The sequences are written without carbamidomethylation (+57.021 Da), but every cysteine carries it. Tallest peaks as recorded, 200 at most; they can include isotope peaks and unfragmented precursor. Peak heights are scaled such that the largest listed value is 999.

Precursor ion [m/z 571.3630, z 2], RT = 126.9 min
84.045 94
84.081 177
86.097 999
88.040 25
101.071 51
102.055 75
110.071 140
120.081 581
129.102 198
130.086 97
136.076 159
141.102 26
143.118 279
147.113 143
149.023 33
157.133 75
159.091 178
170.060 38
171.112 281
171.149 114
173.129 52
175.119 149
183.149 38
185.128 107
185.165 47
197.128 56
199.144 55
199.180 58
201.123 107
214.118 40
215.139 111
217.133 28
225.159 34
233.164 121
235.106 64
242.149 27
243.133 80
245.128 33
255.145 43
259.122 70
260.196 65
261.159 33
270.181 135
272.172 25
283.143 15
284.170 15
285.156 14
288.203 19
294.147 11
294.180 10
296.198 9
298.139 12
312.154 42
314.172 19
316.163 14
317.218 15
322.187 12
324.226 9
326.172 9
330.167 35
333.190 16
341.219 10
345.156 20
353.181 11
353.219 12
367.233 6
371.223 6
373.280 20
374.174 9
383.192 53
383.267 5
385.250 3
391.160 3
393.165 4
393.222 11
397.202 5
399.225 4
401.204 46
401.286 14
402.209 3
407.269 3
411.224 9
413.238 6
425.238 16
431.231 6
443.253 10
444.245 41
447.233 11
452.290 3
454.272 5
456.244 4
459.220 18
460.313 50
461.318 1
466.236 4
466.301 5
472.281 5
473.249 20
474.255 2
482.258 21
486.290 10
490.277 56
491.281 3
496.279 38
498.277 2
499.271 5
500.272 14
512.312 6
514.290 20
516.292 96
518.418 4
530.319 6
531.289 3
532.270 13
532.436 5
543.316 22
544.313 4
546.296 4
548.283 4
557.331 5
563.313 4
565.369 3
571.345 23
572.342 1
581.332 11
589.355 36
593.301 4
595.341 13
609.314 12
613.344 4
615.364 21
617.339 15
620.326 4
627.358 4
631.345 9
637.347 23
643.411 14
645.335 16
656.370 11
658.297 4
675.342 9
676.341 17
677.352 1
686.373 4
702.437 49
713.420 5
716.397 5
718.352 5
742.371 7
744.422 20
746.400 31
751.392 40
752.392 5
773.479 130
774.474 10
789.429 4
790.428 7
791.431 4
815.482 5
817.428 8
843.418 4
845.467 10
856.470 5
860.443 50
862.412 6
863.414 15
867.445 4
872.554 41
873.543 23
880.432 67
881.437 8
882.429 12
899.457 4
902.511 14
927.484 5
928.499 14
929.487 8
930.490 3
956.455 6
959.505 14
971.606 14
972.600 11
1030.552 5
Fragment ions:
m/z 84.045: immonium E-H2O
m/z 84.081: immonium K-NH3
m/z 86.097: immonium L/I
m/z 102.055: immonium E
m/z 129.102: y1-H2O+
m/z 130.086: y1-NH3+
m/z 143.118: a2+
m/z 147.113: y1+
m/z 171.112: b2+
m/z 260.196: y2+
m/z 270.181: b3+
m/z 312.154: internal IES-H2O
m/z 314.172: internal AIE
m/z 330.167: internal IES
m/z 373.280: y3+
m/z 383.267: internal VVAI
m/z 401.204: internal AIES
m/z 402.209: internal AIES M+1
m/z 413.238: internal VAIE
m/z 443.253: internal IESI
m/z 460.313: y4+
m/z 461.318: y4+ M+1
m/z 589.355: y5+
m/z 702.437: y6+
m/z 773.479: y7+
m/z 971.606: y9+
Sequences that fit: {"AVVVAIESIIK": 0.99}
Formula: C53H96N12O15; Monoisotopic mass: 1140.7118 Da; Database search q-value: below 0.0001; From protein: Coatomer subunit gamma (G4V6J3); Protein's organism: Schistosoma mansoni; Observed mass: 1140.711 Da; Order taken from the database: A1-V2

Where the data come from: The sample originates from Schistosoma mansoni. Enzymatic digestion was performed using trypsin.